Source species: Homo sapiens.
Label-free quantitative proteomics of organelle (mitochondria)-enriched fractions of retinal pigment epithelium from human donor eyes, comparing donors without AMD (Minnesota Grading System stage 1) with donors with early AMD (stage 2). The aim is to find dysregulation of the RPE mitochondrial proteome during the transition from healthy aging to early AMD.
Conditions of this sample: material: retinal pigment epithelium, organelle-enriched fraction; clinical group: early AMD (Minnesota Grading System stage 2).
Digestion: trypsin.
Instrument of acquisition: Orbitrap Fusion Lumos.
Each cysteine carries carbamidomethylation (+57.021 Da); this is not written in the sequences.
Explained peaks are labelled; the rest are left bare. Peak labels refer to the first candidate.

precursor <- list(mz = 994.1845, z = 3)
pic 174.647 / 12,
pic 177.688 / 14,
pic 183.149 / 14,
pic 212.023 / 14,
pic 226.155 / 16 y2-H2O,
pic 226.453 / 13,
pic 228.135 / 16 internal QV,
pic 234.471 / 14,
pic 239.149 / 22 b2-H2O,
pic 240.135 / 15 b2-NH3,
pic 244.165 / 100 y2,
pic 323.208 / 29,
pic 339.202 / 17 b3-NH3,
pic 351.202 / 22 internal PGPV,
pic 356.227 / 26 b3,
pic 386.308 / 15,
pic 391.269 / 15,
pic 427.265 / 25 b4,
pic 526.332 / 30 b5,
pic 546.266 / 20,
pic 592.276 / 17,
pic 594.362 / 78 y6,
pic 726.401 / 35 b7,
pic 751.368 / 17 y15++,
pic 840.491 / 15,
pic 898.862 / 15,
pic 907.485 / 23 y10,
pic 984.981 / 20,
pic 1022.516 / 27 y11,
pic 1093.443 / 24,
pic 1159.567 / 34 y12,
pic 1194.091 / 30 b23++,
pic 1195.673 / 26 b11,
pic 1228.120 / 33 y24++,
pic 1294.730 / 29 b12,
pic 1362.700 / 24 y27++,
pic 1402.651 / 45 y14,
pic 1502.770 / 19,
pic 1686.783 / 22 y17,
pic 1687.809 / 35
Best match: KQVAVAELLENVGQVNEHDGGAQPGPVPK
Match probability: 0.99
Lower-ranked matches: -
Molecular formula: C129H210N38O43
Calculated mass: 2979.5414 Da
Share of listed intensity explained: 70%
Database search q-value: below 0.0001
Source protein: Wolframin (WFS1, O76024)
Stretches of unproven order: K1-Q2, A6-E7, L8-N11, G13-Q14, N16-E17, G20-Q23, P24-V27, P28-K29